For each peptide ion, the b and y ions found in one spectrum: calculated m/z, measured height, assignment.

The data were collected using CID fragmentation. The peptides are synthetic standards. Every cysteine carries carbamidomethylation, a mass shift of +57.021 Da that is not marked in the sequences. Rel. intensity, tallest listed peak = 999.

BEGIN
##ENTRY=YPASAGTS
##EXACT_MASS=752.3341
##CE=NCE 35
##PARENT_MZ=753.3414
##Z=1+
261.123,122(b2) 264.119,41(y3) 332.160,306(b3) 419.193,489(b4) 422.188,265(y5) 490.230,999(b5) 493.225,102(y6) 547.251,652(b6) 590.278,510(y7) 648.299,877(b7)
END

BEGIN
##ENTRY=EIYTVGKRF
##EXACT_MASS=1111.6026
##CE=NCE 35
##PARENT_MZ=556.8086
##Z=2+
166.086,30(y1) 243.134,120(b2) 303.690,30(y5²⁺) 322.187,120(y2) 354.214,120(y6²⁺) 406.197,50(b3) 435.745,999(y7²⁺) 450.282,90(y3) 474.269,380(b8²⁺) 492.287,220(y8²⁺)
507.304,929(y4) 606.372,430(y5) 663.335,10(b6) 707.420,519(y6) 870.483,589(y7) 947.531,70(b8)
END

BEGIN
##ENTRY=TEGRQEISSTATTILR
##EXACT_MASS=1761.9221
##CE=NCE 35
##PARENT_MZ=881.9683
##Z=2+
288.203,20(y2) 401.287,20(y3) 444.220,50(b4) 494.738,10(b9²⁺) 502.335,20(y4) 572.279,20(b5) 580.781,20(b11²⁺) 603.382,40(y5) 631.305,10(b12²⁺) 660.362,10(y12²⁺)
674.420,50(y6) 681.828,10(b13²⁺) 701.321,100(b6) 738.370,20(b14²⁺) 766.923,999(y14²⁺) 775.467,100(y7) 794.912,20(b15²⁺) 814.405,40(b7) 831.444,70(y15²⁺) 862.499,80(y8)
901.437,20(b8) 949.531,180(y9) 988.469,20(b9) 1062.615,190(y10) 1089.517,30(b10) 1160.554,50(b11) 1191.658,60(y11) 1261.602,20(b12) 1319.717,140(y12) 1362.650,20(b13)
1475.818,40(y13) 1588.818,70(b15)
END

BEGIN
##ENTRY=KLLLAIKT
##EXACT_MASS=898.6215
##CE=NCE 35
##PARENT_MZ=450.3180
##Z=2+
242.186,143(b2) 248.160,143(y2) 355.270,102(b3) 361.245,61(y3) 390.789,82(b7²⁺) 432.282,285(y4) 468.354,122(b4) 539.392,184(b5) 545.366,143(y5) 652.476,999(b6)
658.450,347(y6) 771.534,408(y7) 780.571,245(b7)
END

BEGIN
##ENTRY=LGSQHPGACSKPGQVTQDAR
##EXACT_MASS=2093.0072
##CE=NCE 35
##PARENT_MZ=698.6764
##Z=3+
246.156,230(y2) 386.203,10(b4) 486.249,90(y9²⁺) 489.242,10(y4) 523.262,220(b5) 562.269,80(b11²⁺) 590.289,50(y5) 610.796,10(b12²⁺) 620.315,30(b6) 673.828,30(y12²⁺)
677.337,20(b7) 689.358,180(y6) 709.346,30(y13²⁺) 737.857,20(y14²⁺) 748.374,50(b8) 752.870,20(b15²⁺) 786.383,579(y15²⁺) 817.416,20(y7) 854.913,100(y16²⁺) 867.423,10(b17²⁺)
874.438,40(y8) 908.404,50(b9) 924.937,999(b18²⁺) 971.490,200(y9) 995.436,60(b10) 1123.531,80(b11)
END

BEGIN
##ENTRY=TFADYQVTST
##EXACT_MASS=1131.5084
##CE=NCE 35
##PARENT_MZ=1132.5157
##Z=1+
407.214,20(y4) 435.187,30(b4) 535.272,60(y5) 598.251,60(b5) 698.336,40(y6) 726.309,220(b6) 813.362,30(y7) 825.378,999(b7) 884.400,60(y8) 926.425,639(b8)
1013.457,669(b9) 1031.468,40(y9)
END

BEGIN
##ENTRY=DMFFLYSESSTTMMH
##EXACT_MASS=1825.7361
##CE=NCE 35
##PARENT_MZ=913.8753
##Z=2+
287.117,40(y2) 394.143,120(b3) 418.158,180(y3) 462.184,20(y8²⁺) 505.700,20(y9²⁺) 519.205,230(y4) 541.212,190(b4) 620.253,320(y5) 654.296,420(b5) 707.285,480(y6)
717.307,80(y12²⁺) 790.842,150(y13²⁺) 794.317,699(y7) 817.359,609(b6) 856.362,50(y14²⁺) 904.391,180(b7) 923.360,180(y8) 1010.392,979(y9) 1033.434,190(b8) 1120.466,350(b9)
1173.455,999(y10) 1207.498,80(b10) 1286.539,320(y11) 1308.545,40(b11) 1409.593,60(b12) 1433.608,160(y12) 1540.633,30(b13) 1671.674,60(b14)
END

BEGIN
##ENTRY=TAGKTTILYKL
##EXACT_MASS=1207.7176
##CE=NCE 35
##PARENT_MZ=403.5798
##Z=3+
132.102,40(y1) 173.092,210(b2) 212.134,10(y3²⁺) 260.197,20(y2) 268.676,230(y4²⁺) 280.656,30(b6²⁺) 325.218,310(y5²⁺) 337.198,210(b7²⁺) 358.208,40(b4) 375.742,50(y6²⁺)
393.740,180(b8²⁺) 423.260,260(y3) 518.824,999(y9²⁺) 536.344,529(y4) 539.319,170(b10²⁺) 554.342,260(y10²⁺) 560.304,120(b6) 649.428,30(y5) 673.388,140(b7) 949.535,10(b9)
END